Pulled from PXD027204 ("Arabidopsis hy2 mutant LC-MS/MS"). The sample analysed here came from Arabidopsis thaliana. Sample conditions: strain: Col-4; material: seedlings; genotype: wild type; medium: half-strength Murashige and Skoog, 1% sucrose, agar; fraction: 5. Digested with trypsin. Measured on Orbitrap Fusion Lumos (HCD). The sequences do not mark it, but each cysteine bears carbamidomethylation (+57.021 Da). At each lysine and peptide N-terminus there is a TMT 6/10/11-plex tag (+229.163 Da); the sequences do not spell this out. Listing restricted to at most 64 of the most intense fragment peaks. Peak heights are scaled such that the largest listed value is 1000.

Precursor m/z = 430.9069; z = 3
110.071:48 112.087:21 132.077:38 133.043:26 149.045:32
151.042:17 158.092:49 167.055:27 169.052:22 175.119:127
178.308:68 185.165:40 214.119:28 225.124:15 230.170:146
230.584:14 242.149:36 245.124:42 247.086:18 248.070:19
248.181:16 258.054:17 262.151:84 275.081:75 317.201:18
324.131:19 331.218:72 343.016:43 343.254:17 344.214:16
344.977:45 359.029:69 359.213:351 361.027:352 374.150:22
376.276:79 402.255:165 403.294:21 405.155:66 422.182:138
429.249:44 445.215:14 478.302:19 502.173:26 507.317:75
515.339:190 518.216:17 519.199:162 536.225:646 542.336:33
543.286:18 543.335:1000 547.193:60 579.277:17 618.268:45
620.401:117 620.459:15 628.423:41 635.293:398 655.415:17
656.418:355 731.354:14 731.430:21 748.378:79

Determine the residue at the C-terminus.
The residue is arginine (R).

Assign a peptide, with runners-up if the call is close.
EAILVNCSR (0.99)

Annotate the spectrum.
mz,ion
112.087,Imm-R-NH3
133.043,Imm-C(cam)
158.092,y1-NH3
175.119,y1
214.119,VN internal
230.170,whole tag
245.124,y2-NH3
247.086,NC-CO internal
248.070,CS internal
262.151,y2
275.081,NC internal
331.218,a1
359.213,b1
374.150,VNC internal
402.255,a2
405.155,y3-NH3
422.182,y3
515.339,a3
518.216,y4-H2O
519.199,y4-NH3
536.225,y4
543.335,b3
618.268,y5-NH3
628.423,a4
635.293,y5
656.418,b4
731.354,y6-NH3
748.378,y6